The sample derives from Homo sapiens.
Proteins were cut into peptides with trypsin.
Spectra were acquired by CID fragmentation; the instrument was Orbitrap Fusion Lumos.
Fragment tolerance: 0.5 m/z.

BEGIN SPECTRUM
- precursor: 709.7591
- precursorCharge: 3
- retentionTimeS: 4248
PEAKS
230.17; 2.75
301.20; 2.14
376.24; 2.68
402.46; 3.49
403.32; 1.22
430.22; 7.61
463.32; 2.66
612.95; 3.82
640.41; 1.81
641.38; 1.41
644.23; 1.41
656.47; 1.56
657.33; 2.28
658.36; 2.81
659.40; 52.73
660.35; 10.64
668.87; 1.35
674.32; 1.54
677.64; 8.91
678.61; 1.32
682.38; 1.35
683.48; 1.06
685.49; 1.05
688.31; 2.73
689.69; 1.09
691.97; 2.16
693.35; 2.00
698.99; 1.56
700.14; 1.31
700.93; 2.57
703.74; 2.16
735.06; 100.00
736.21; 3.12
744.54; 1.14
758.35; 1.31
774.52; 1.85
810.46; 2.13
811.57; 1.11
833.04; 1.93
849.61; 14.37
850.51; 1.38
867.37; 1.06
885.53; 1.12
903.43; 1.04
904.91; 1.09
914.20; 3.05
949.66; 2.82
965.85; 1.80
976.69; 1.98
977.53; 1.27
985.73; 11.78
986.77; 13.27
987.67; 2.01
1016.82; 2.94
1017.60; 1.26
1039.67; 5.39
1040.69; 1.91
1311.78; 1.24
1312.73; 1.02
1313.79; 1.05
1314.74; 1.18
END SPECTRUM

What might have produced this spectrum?
- (tmt)-AEPLAVGK(tmt)EDPVSK(tmt) - very strong

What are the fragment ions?
301.20: b(1), 376.24: y(1), 430.22: b(2), 463.32: y(2), 612.95: b(8) 2+, 659.40: y(4), 660.35: y(4) M+1, 677.64: b(9) 2+, 703.74: precursor-H2O 3+, 735.06: b(10) 2+, 810.46: b(6), 811.57: b(6) M+1, 849.61: y(12) 2+, 914.20: y(13) 2+

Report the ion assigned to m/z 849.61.
The ion observed at m/z 849.61 is y(12) 2+. It represents the last 12 residues (PLAVGKEDPVSK), charge 2+.

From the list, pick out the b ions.
b1, b2, b6, b8, b9 and b10.

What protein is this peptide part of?
G protein-regulated inducer of neurite outgrowth 1 (GPRIN1, Q7Z2K8), residues 543 to 556.

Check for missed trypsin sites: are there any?
1 left uncut: after K8.